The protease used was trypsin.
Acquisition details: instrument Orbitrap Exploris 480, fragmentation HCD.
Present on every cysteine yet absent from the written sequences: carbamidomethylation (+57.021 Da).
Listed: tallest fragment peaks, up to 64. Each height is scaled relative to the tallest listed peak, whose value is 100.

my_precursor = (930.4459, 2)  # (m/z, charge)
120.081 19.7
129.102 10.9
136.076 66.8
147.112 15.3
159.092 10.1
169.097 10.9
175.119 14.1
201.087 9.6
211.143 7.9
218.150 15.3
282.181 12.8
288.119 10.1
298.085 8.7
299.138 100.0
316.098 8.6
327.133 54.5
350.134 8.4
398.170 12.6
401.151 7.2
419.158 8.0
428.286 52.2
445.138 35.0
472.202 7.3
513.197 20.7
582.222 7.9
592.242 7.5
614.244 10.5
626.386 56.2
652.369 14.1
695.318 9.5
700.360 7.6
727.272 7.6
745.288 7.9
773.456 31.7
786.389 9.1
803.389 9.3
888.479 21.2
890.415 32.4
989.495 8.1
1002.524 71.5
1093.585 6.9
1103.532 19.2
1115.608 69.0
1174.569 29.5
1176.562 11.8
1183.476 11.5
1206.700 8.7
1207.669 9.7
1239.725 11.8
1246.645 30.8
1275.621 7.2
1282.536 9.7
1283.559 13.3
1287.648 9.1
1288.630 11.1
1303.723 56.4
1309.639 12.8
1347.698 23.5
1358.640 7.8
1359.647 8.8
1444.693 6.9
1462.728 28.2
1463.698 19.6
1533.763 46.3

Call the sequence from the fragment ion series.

With m/z 930.4459 and charge 2+, the precursor has a neutral mass of 1858.877 Da.

y series, C-terminal end first, starting from the mass of water plus a proton (19.018):
y1 147.112: +128.094 = K
y2 218.150: +71.038 = A
y4 428.286: +210.136 = maybe L/I + P; order not shown
y6 626.386: +198.100 = maybe P + T; order not shown
y7 773.456: +147.070 = F
y8 888.479: +115.023 = D
y9 1002.524: +114.045 = N
y10 1115.608: +113.084 = L/I
y11 1246.645: +131.037 = M
y12 1347.698: +101.053 = T
y13 1462.728: +115.030 = D
y14 1533.763: +71.035 = A
Gap between the last y ion and the whole peptide (MH+): 326.12 = maybe Y + Y

b-ion series, N-terminus onward, starting at 1.007 (a proton):
b2 327.133: +326.126 = maybe Y + Y
b3 398.170: +71.037 = A
b4 513.197: +115.027 = D
b5 614.244: +101.047 = T
b6 745.288: +131.044 = M

Combined: (326.126 Da)ADTMLNDF(198.100 Da)(210.136 Da)AK. These steps give only the mass of each gap. Read L as L or I.

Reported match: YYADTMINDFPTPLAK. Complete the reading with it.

326.126: YY, 326.127 by calculation
198.100: PT, 198.100 by calculation
210.136: PL, 210.137 by calculation
The whole peptide comes to 1858.881 Da, against 1858.877 measured.

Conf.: 0.99
Marked peaks: 120.08 -> imm. F, 129.10 -> y1-18, 136.08 -> imm. Y, 147.11 -> y1, 211.14 -> int. PL, 218.15 -> y2, 282.18 -> int. PLA, 288.12 -> int. ADT, 299.14 -> a2, 327.13 -> b2, 350.13 -> int. YAD, 398.17 -> b3, 419.16 -> int. ADTM, 428.29 -> y4, 513.20 -> b4, 614.24 -> b5, 626.39 -> y6, 727.27 -> b6-18, 745.29 -> b6, 773.46 -> y7, 888.48 -> y8, 1002.52 -> y9, 1115.61 -> y10, 1246.65 -> y11, 1347.70 -> y12, 1462.73 -> y13, 1533.76 -> y14